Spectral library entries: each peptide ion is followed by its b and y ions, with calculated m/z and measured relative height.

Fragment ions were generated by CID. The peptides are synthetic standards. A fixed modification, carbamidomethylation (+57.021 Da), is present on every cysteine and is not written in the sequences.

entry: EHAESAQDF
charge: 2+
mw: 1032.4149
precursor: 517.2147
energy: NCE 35
mz: [166.09,234.10,267.11,281.11,313.13,338.15,377.16,409.17,434.68,452.69,467.19,480.21,554.22,567.24,625.26,696.28,753.32,767.32,868.34,904.38]
int: [0.26,0.01,0.02,0.81,0.02,0.02,0.07,0.15,0.63,0.02,0.16,0.06,0.07,0.10,0.24,0.01,1.00,0.02,0.68,0.01]
ann: ["y1","b4^2+","b2","y2","b6^2+","b3","b7^2+","y3","b8^2+","y8^2+","b4","y4","b5","y5","b6","y6","b7","y7","b8","y8"]

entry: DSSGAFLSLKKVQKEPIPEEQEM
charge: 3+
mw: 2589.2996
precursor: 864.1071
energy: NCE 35
mz: [279.10,290.10,347.12,407.16,418.16,536.20,565.23,615.29,617.35,665.24,678.31,679.32,681.37,745.42,762.30,765.34,792.90,809.94,856.95,875.38,878.43,913.49,915.01,957.01,963.54,972.43,1006.52,1013.55,1028.06,1087.08,1092.58,1101.48,1122.60,1134.62,1151.11,1156.61,1194.63,1221.13,1229.57,1233.68,1357.63,1361.74,1456.70,1489.84,1584.79,1618.88,1712.89,1715.93,1829.02]
int: [0.01,0.01,0.01,0.01,0.02,0.01,0.02,0.01,0.01,0.01,0.03,0.01,0.02,0.11,0.44,0.04,0.02,0.11,0.01,0.01,0.01,0.03,1.00,0.12,0.03,0.05,0.01,0.14,0.15,0.18,0.23,0.03,0.04,0.02,0.11,0.36,0.09,0.10,0.02,0.01,0.01,0.01,0.01,0.01,0.01,0.01,0.01,0.01,0.01]
ann: ["y2","b3","b4","y3","b5","y4","b6","y10^2+","b12^2+","y5","b7","y11^2+","b13^2+","b14^2+","y6","b8","y13^2+","b15^2+","y14^2+","y7","b9","y15^2+","b17^2+","y16^2+","b18^2+","y8","b10","y17^2+","b19^2+","y18^2+","b20^2+","y9","y19^2+","b11","y20^2+","b21^2+","y21^2+","b22^2+","y10","b12","y11","b13","y12","b14","y13","b15","y14","b16","b17"]

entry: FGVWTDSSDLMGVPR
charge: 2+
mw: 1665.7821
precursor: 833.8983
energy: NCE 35
mz: [272.17,304.17,371.24,394.21,428.26,481.24,490.24,559.30,589.28,591.29,672.39,682.32,706.32,731.85,760.36,787.41,793.35,874.45,880.38,961.48,995.41,1076.50,1108.49,1177.55,1239.54,1296.56,1363.63,1395.62,1462.70,1492.68,1519.72]
int: [0.76,0.06,0.26,0.04,0.68,0.02,0.26,0.63,0.13,0.20,0.30,0.78,0.50,0.21,0.21,0.49,0.31,0.45,0.20,0.38,0.23,0.72,0.89,1.00,0.29,0.14,0.36,0.92,0.02,0.12,0.07]
ann: ["y2","b3","y3","y7^2+","y4","y9^2+","b4","y5","y11^2+","b5","y6","y12^2+","b6","y13^2+","y14^2+","y7","b7","y8","b8","y9","b9","y10","b10","y11","b11","b12","y12","b13","y13","b14","y14"]

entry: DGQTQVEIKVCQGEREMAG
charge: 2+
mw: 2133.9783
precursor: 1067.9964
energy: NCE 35
mz: [301.11,402.16,407.16,500.26,519.21,530.22,563.26,629.29,689.33,692.30,722.35,749.32,753.86,758.33,803.39,864.92,867.42,871.42,877.38,917.94,929.44,981.97,994.96,999.51,1010.48,1030.48,1037.41,1098.58,1136.48,1258.61,1264.58,1377.66,1386.67,1443.69,1506.70,1572.73,1605.77,1728.83,1733.83,1834.88,1857.88]
int: [0.01,0.01,0.01,0.01,0.01,0.02,0.07,0.03,0.01,0.03,0.02,0.11,0.05,0.05,0.03,0.08,0.04,0.07,0.09,0.10,0.09,0.05,0.11,0.02,1.00,0.21,0.36,0.10,0.31,0.02,0.34,0.19,0.02,0.01,0.19,0.03,0.07,0.01,0.02,0.01,0.01]
ann: ["b3","b4","y4","b9^2+","y9^2+","b5","y5","b6","y12^2+","y6","b13^2+","y7","y13^2+","b7","y14^2+","b15^2+","y15^2+","b8","y8","y16^2+","b16^2+","y17^2+","b17^2+","b9","y18^2+","b18^2+","y9","b10","y10","b11","y11","y12","b12","b13","y13","b14","y14","b15","y15","y16","b16"]

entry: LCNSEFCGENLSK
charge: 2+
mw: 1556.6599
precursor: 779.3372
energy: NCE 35
mz: [234.14,274.12,324.17,347.23,388.16,404.19,461.27,475.20,542.24,590.31,604.24,642.78,647.34,722.80,751.31,807.37,911.34,954.43,968.36,1083.48,1097.40,1170.51,1211.45,1284.55,1324.53,1411.56,1444.58]
int: [0.06,0.17,0.01,0.06,0.06,0.01,0.21,0.06,0.01,0.05,0.14,0.05,0.47,0.27,0.11,0.58,0.07,1.00,0.02,0.29,0.11,0.33,0.06,0.76,0.17,0.08,0.01]
ann: ["y2","b2","y6^2+","y3","b3","y7^2+","y4","b4","y9^2+","y5","b5","y11^2+","y6","y12^2+","b6","y7","b7","y8","b8","y9","b9","y10","b10","y11","b11","b12","y12"]

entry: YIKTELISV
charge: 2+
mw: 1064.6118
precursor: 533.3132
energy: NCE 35
mz: [205.12,277.15,318.17,318.20,374.72,395.24,405.25,431.26,431.29,451.78,474.77,506.30,560.33,635.34,661.38,748.42,789.47,861.51,902.56,948.54]
int: [0.44,0.17,0.06,0.06,0.01,0.01,0.05,0.12,0.12,0.05,0.53,0.03,0.01,0.05,0.04,0.14,0.47,1.00,0.01,0.13]
ann: ["y2","b2","b5^2+","y3","b6^2+","y7^2+","b3","b7^2+","y4","y8^2+","b8^2+","b4","y5","b5","y6","b6","y7","b7","y8","b8"]

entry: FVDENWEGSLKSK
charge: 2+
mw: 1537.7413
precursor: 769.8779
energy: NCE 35
mz: [234.14,247.14,310.19,362.17,362.24,467.75,475.32,491.21,524.77,562.36,589.30,605.26,619.38,646.81,653.31,696.34,696.83,748.42,791.34,920.38,934.50,977.40,1048.54,1064.43,1177.52,1177.58,1292.61,1305.61,1391.68,1392.64]
int: [0.11,0.08,0.01,0.26,0.26,0.02,0.11,0.09,0.12,0.11,0.20,0.12,0.77,1.00,0.02,0.29,0.29,0.62,0.08,0.08,0.51,0.02,0.56,0.04,0.30,0.30,0.56,0.09,0.01,0.08]
ann: ["y2","b2","y6^2+","b3","y3","y8^2+","y4","b4","y9^2+","y5","y10^2+","b5","y6","y11^2+","b11^2+","y12^2+","b12^2+","y7","b6","b7","y8","b8","y9","b9","b10","y10","y11","b11","y12","b12"]

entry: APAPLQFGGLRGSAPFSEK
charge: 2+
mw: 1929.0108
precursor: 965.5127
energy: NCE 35
mz: [276.16,337.19,363.19,450.27,510.26,546.30,574.81,578.33,583.33,603.32,607.31,626.84,662.36,678.35,725.40,765.38,782.42,784.42,797.42,822.40,827.94,839.44,845.95,881.47,892.46,929.99,952.53,978.50,1091.58,1108.63,1148.61,1165.65,1205.63,1252.68,1323.72,1352.70,1420.77,1480.75,1567.84,1593.84,1654.87,1690.89,1761.93,1783.91]
int: [0.01,0.01,0.02,0.01,0.02,0.03,0.01,0.03,0.01,0.01,0.23,0.02,0.01,0.05,0.03,0.04,0.03,0.04,0.03,0.06,0.03,0.01,1.00,0.34,0.11,0.11,0.03,0.05,0.01,0.10,0.04,0.02,0.15,0.07,0.27,0.12,0.01,0.03,0.04,0.02,0.01,0.05,0.01,0.03]
ann: ["y2","b4","y3","b5","y4","y10^2+","y11^2+","b6","b12^2+","y12^2+","y5","b13^2+","b14^2+","y6","b7","y7","b8","b16^2+","y15^2+","y8","b17^2+","b9","y16^2+","y17^2+","b18^2+","y18^2+","b10","y9","y10","b11","y11","b12","y12","b13","b14","y13","b15","y14","b16","y15","b17","y16","y17","b18"]

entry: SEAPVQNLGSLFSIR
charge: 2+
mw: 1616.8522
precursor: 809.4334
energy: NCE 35
mz: [288.12,288.20,375.24,385.17,390.22,484.24,503.79,522.30,567.82,612.30,617.35,635.39,665.88,701.40,722.42,726.34,765.92,779.44,839.43,892.53,896.45,983.48,1006.57,1096.56,1134.63,1233.69,1243.63,1330.66,1330.75,1401.78,1443.75]
int: [0.03,0.03,0.12,0.01,0.01,0.03,0.01,0.16,0.02,0.05,0.01,0.08,1.00,0.81,0.09,0.04,0.02,0.38,0.11,0.12,0.03,0.02,0.20,0.05,0.16,0.02,0.09,0.11,0.11,0.01,0.03]
ann: ["b3","y2","y3","b4","y7^2+","b5","y9^2+","y4","y10^2+","b6","y11^2+","y5","y12^2+","y13^2+","y6","b7","y14^2+","y7","b8","y8","b9","b10","y9","b11","y10","y11","b12","b13","y12","y13","b14"]